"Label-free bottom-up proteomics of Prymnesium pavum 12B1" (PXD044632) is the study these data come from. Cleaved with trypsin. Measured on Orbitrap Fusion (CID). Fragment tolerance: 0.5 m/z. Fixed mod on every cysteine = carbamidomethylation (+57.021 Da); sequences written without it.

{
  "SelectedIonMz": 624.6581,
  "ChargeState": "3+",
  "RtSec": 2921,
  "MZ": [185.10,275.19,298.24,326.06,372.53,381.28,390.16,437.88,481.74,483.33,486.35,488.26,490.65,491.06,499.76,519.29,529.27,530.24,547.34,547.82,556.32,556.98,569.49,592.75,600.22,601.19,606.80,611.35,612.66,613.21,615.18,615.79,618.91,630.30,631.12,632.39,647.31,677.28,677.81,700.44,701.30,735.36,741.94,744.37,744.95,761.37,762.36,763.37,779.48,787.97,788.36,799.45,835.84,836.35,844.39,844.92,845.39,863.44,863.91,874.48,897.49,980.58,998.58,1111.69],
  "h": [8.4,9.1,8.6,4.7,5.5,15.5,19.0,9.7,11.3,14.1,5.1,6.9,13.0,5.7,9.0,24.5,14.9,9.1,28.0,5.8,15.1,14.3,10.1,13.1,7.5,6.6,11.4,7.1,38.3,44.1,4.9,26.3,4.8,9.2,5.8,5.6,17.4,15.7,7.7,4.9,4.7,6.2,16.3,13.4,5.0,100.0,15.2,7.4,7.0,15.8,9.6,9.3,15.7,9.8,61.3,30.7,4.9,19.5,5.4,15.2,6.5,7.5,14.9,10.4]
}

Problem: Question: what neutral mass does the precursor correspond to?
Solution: 1870.952 Da, which is the difference m/z − 1.00728 multiplied by 3.

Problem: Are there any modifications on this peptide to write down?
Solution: None.

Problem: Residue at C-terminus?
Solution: Lysine, i.e. K.

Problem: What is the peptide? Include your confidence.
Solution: ALLGKPTESTLNQEDQK 0.99

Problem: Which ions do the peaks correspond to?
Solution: [(185.10, "b2"), (275.19, "y2"), (298.24, "b3"), (381.28, "y6 2+"), (390.16, "y3"), (437.88, "y7 2+"), (483.33, "b5"), (488.26, "y8 2+"), (499.76, "b10 2+"), (519.29, "y4"), (547.34, "b11-H2O 2+"), (556.32, "b11 2+"), (613.21, "b12 2+"), (630.30, "y5-NH3"), (647.31, "y5"), (677.28, "b13 2+"), (741.94, "b14 2+"), (744.37, "y6-NH3"), (761.37, "y6"), (762.36, "y6 13C"), (787.97, "y14 2+"), (799.45, "b15 2+"), (844.39, "y15 2+"), (863.44, "b16 2+"), (874.48, "y7"), (897.49, "b9"), (980.58, "b10-H2O"), (998.58, "b10"), (1111.69, "b11")]

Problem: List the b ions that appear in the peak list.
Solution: b2, b3, b5, b9, b10, b11, b12, b13, b14, b15 and b16.

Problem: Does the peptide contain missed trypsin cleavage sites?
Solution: It has none.